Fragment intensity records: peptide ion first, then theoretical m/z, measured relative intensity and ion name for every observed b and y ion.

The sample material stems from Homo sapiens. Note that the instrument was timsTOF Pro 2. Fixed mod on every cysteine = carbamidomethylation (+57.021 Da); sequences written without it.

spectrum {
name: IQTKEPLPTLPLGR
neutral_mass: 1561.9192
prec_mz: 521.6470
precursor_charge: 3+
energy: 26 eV
(242.150, 609)[b2+] (343.198, 100)[b3+] (349.198, 400)[b6++]
(377.235, 999)[y7++] (442.277, 749)[y4+] (454.266, 110)[b8++]
(471.293, 320)[b4+] (555.361, 769)[y5+] (600.335, 480)[b5+]
(610.872, 470)[y11++] (656.409, 360)[y6+] (661.396, 559)[y12++]
(697.388, 390)[b6+] (753.462, 260)[y7+] (810.472, 130)[b7+]
(963.599, 100)[y9+]
}

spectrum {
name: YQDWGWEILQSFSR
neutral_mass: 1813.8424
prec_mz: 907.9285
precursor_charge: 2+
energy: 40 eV
(262.151, 599)[y2+] (407.156, 916)[b3+] (409.219, 599)[y3+]
(496.251, 849)[y4+] (593.235, 366)[b4+] (737.394, 500)[y6+]
(850.478, 433)[y7+] (965.379, 999)[b7+] (979.521, 166)[y8+]
(1165.600, 716)[y9+] (1222.621, 733)[y10+] (1408.701, 166)[y11+]
(1523.728, 183)[y12+]
}

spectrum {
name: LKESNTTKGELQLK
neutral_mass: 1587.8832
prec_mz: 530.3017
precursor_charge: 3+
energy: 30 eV
(260.197, 619)[y2+] (371.229, 341)[b3+] (408.253, 316)[y7++]
(458.261, 493)[b4+] (458.777, 316)[y8++] (501.340, 379)[y4+]
(509.301, 531)[y9++] (566.322, 860)[y10++] (601.325, 303)[b11++]
(609.838, 354)[y11++] (630.382, 291)[y5+] (665.354, 847)[b12++]
(674.359, 607)[y12++] (687.404, 999)[y6+] (738.407, 291)[y13++]
(774.399, 341)[b7+] (815.499, 569)[y7+] (902.494, 329)[b8+]
(1088.558, 126)[b10+] (1131.637, 253)[y10+] (1201.642, 303)[b11+]
}

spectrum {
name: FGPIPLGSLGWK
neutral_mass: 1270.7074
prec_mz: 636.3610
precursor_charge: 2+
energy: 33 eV
(302.150, 203)[b3+] (333.192, 115)[y2+] (390.214, 86)[y3+]
(415.234, 81)[b4+] (503.298, 56)[y4+] (590.330, 93)[y5+]
(625.371, 103)[b6+] (647.351, 328)[y6+] (760.435, 142)[y7+]
(857.488, 999)[y8+] (939.530, 27)[b10+] (970.572, 140)[y9+]
(1067.625, 98)[y10+] (1124.646, 120)[y11+]
}

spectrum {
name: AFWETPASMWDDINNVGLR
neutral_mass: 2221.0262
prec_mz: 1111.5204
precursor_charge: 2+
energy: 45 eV
(219.113, 361)[b2+] (288.203, 164)[y2+] (345.224, 329)[y3+]
(405.192, 177)[b3+] (444.293, 158)[y4+] (534.235, 151)[b4+]
(558.336, 79)[y5+] (635.282, 999)[b5+] (672.379, 250)[y6+]
(732.335, 401)[b6+] (785.463, 79)[y7+] (803.372, 381)[b7+]
(890.404, 158)[b8+] (900.490, 434)[y8+] (1015.517, 151)[y9+]
(1021.445, 66)[b9+] (1201.596, 309)[y10+] (1207.524, 296)[b10+]
(1332.636, 66)[y11+] (1419.669, 66)[y12+] (1437.578, 322)[b12+]
(1490.706, 204)[y13+] (1587.758, 315)[y14+] (1664.705, 237)[b14+]
(1688.806, 145)[y15+]
}

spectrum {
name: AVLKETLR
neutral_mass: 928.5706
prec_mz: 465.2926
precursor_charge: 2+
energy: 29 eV
(288.203, 526)[y2+] (518.293, 666)[y4+] (642.382, 473)[b6+]
(646.388, 999)[y5+] (759.472, 228)[y6+]
}

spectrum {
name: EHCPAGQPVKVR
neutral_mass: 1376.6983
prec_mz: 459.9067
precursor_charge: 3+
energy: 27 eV
(267.109, 564)[b2+] (402.282, 999)[y3+] (427.139, 299)[b3+]
(476.290, 258)[y9++] (501.351, 394)[y4+] (556.306, 82)[y10++]
(595.229, 68)[b5+] (598.404, 584)[y5+] (652.251, 163)[b6+]
(780.309, 68)[b7+] (783.484, 163)[y7+] (854.521, 374)[y8+]
}

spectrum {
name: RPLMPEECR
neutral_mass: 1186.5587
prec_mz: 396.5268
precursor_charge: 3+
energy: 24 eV
(254.161, 420)[b2+] (335.150, 719)[y2+] (345.647, 336)[y5++]
(367.245, 616)[b3+] (464.192, 999)[y3+] (498.286, 635)[b4+]
(593.235, 859)[y4+] (690.288, 915)[y5+] (724.381, 280)[b6+]
(821.328, 121)[y6+]
}

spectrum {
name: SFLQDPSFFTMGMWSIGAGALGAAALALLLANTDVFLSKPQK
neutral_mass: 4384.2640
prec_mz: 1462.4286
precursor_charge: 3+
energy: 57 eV
(348.192, 999)[b3+] (372.224, 529)[y3+] (587.351, 725)[y5+]
(591.277, 529)[b5+] (730.909, 411)[y13++] (775.362, 509)[b7+]
(1170.547, 842)[b10+] (1191.691, 215)[y24++] (1227.210, 196)[y25++]
(1301.587, 196)[b11+] (1542.849, 196)[y31++]
}

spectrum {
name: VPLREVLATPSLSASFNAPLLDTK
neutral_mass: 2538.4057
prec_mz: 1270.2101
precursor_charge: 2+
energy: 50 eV
(807.509, 999)[b7+] (878.546, 440)[b8+] (1263.658, 400)[y12+]
(1276.762, 400)[b12+] (1376.742, 959)[y13+]
}

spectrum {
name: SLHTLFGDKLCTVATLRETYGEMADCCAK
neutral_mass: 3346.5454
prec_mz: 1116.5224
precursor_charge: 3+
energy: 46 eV
(338.182, 387)[b3+] (439.230, 999)[b4+] (552.314, 354)[b5+]
(756.404, 161)[b7+] (1118.479, 564)[y19++] (1325.092, 644)[y23++]
(1398.627, 161)[y24++]
}

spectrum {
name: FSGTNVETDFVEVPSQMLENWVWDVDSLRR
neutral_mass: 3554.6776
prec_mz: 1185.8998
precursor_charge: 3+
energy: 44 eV
(393.177, 162)[b4+] (430.733, 635)[y7++] (507.220, 999)[b5+]
(523.773, 283)[y8++] (531.336, 419)[y4+] (573.307, 378)[y9++]
(606.288, 486)[b6+] (646.363, 324)[y5+] (735.331, 472)[b7+]
(909.951, 149)[y14++] (951.405, 391)[b9+] (1046.538, 310)[y8+]
(1066.023, 797)[y17++] (1098.474, 378)[b10+] (1115.557, 189)[y18++]
(1180.079, 540)[y19++] (1197.542, 567)[b11+] (1303.147, 837)[y21++]
(1411.184, 567)[y23++] (1425.653, 324)[b13+] (1475.706, 162)[y24++]
(1525.240, 149)[y25++]
}

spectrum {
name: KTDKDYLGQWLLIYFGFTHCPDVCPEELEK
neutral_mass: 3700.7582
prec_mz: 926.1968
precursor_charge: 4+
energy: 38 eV
(276.155, 281)[y2+] (372.692, 876)[y6++] (502.242, 999)[y8++]
(518.282, 561)[y4+] (525.267, 370)[b9++] (588.299, 797)[b5+]
(618.306, 640)[b10++] (674.848, 909)[b11++] (731.390, 595)[b12++]
(744.377, 270)[y6+] (751.362, 123)[b6+] (787.932, 292)[b13++]
(807.350, 303)[y13++] (864.446, 741)[b7+] (880.885, 393)[y14++]
(904.408, 270)[y7+] (909.395, 707)[y15++] (921.468, 112)[b8+]
(942.998, 370)[b15++] (982.930, 528)[y16++] (1003.477, 135)[y8+]
(1049.526, 438)[b9+] (1064.461, 763)[y17++] (1095.567, 247)[b18++]
(1121.003, 775)[y18++] (1177.545, 483)[y19++] (1215.556, 123)[y10+]
(1234.087, 898)[y20++] (1235.605, 696)[b10+] (1327.127, 135)[y21++]
(1348.690, 303)[b11+] (1461.774, 236)[b12+]
}